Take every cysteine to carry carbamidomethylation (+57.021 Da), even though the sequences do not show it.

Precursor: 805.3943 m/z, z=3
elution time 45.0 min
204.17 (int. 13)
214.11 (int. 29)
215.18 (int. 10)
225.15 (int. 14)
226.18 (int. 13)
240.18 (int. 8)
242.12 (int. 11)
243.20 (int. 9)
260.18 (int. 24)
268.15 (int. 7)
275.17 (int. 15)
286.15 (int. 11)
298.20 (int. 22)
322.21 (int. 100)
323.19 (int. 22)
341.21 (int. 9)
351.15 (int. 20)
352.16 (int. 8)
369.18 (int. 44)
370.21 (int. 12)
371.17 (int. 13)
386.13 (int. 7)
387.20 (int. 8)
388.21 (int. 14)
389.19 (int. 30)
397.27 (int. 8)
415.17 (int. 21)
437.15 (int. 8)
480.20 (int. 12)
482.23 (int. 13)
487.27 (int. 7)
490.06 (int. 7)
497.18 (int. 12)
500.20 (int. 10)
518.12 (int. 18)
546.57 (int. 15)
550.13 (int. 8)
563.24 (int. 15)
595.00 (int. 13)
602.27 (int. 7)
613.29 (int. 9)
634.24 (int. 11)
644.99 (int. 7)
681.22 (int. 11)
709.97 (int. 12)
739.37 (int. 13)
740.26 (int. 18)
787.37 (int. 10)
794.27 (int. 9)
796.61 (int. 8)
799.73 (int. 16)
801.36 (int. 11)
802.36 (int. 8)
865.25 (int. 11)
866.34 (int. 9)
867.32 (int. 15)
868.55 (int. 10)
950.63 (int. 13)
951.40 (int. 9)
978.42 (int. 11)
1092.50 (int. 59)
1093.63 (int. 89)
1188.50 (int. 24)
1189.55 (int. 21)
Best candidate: QLGSEPAEAIMVGDNYHDVLAGK - 99%
Chemical formula: C104H164N28O36S; Precursor error: +1.1 ppm; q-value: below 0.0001; Source protein: Pyrophosphatase PpaX (ppaX, Q9JMQ2); Order not fixed by the main ion series: Q1-L2, G3-S4, P6-I10, M11-V12, G13-Y16, G22-K23
Interpreted peaks: 204.17 y2+, 275.17 y3+, 388.21 y4+, 487.27 y5+, 602.27 y6+, 739.37 y7+, 1188.50 y11+, 595.00 y11++, 709.97 y13++, 950.63 y18++, 242.12 b2+, 386.13 b4+, 371.17 y4-NH3+, 225.15 b2-NH3+, 369.18 b4-NH3+, 497.18 b5-H2O+, 794.27 b8-H2O+, 978.42 b10-H2O+, 214.11 a2+, 799.73 parent-H2O+++, 370.21 b4-NH3+ isotope, 1189.55 y11+ isotope

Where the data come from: The sample material stems from Bacillus subtilis subsp. subtilis NCIB 3610 = ATCC 6051 = DSM 10. Protein cleavage by trypsin. Fragmentation by HCD. Fragment m/z values are accurate only to about 0.5.